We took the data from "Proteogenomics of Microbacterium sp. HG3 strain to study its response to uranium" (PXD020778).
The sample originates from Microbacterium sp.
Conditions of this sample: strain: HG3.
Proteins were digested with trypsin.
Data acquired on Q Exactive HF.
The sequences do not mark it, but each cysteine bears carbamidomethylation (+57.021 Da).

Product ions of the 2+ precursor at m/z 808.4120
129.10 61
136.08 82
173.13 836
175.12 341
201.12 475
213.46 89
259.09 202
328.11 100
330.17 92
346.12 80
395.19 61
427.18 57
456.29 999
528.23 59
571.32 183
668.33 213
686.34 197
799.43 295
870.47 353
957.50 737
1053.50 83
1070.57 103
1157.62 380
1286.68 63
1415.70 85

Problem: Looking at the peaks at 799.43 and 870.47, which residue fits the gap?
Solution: Gap of 71.04 observed, consistent with residue mass 71.04 for alanine (A).

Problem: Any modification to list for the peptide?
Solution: Negative.

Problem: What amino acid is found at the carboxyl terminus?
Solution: That is arginine (R).

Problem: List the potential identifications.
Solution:
- TVEESLSAIDDPLAR, probability 99%

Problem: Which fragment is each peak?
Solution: y1 (175.12) | y4 (456.29) | y5 (571.32) | y6 (686.34) | y7 (799.43) | y8 (870.47) | y9 (957.50) | y11 (1157.62) | y13 (1415.70) | b2 (201.12) | b3 (330.17) | y6-18 (668.33) | b5-18 (528.23) | a2 (173.13) | int EE (259.09) | int DDP (328.11)

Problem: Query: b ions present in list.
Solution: b2 and b3.

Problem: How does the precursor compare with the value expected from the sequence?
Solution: Theory gives m/z 808.4123; the error is then -0.4 ppm.

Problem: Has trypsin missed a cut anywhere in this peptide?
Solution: None.

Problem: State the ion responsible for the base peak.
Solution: The annotation at m/z 456.29 is y4, which stands for the last 4 residues (PLAR), charge 1+.